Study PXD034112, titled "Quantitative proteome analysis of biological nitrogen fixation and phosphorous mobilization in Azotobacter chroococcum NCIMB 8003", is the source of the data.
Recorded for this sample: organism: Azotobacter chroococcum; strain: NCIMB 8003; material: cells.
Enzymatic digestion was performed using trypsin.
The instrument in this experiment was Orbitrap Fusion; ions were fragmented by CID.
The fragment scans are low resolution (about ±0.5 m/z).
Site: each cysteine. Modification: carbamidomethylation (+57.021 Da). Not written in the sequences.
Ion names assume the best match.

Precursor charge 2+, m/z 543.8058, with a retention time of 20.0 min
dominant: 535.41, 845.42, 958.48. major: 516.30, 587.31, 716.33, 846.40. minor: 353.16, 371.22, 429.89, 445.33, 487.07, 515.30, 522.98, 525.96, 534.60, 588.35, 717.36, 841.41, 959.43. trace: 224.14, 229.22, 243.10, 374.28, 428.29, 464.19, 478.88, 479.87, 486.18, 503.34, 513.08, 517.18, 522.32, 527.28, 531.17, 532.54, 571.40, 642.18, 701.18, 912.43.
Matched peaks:
b2-H2O	224.14
y2-NH3	229.22
b3-H2O	353.16
b3	371.22
y3	374.28
y4-NH3	428.29
y4	445.33
y5	516.30
y5 13C	517.18
precursor-H2O++	534.60
b5	571.40
y6	587.31
y6 13C	588.35
y7	716.33
y7 13C	717.36
b8	841.41
y8	845.42
y8 13C	846.40
b9	912.43
y9	958.48
y9 13C	959.43
Best hit: KLEEAAAQAR, very high
Mods: none
Formula: C45H79N15O16
Theoretical neutral mass: 1085.5829 Da
Matched intensity: 68%
Bonds covered: 9 of 9